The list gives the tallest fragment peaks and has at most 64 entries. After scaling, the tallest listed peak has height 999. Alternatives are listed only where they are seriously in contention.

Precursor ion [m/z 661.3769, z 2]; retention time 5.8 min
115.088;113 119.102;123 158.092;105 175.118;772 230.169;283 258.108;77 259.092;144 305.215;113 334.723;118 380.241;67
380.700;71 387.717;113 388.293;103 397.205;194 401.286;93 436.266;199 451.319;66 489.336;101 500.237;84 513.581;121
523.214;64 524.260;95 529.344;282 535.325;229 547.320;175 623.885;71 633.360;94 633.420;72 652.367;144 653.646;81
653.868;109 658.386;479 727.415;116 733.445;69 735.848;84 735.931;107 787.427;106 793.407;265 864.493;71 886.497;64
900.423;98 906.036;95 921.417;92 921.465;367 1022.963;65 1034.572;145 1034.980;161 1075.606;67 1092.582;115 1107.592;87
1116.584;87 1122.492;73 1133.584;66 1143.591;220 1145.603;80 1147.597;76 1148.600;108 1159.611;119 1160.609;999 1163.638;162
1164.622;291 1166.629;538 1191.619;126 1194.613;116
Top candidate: [TMTpro]-MVEEQLIR (prob. 99%)
Modified residues: a TMTpro tag on the N-terminus | Elemental formula: C51[13C]7H101N13[15N]2O17S | Calculated monoisotopic mass: 1320.7396 Da | Precursor mass error: -0.3 ppm | Matched intensity: 30% | Bond coverage: 6 of 7 | From protein: Chondroitin sulfate proteoglycan 4 (CSPG4, Q6UVK1) | Residues: 1424-1431 | Residues whose order the peaks leave open: none
Ions assigned:
158.09  y1-NH3
175.12  y1
305.22  cleaved tag
401.29  y3
500.24  int EEQL
529.34  y4
535.33  b2
652.37  prec-H2O++
658.39  y5
787.43  y6
793.41  b4
886.50  y7
921.47  b5

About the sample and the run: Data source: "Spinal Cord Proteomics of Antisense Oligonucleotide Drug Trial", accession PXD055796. The sample originates from Homo sapiens. Experimental condition: run type: fraction series; material: spinal cord tissue; extract: high-pH reversed-phase peptide fraction; fraction: 62. Proteins were proteolysed with trypsin. For these measurements the instrument was Orbitrap Astral and fragmentation was done by HCD.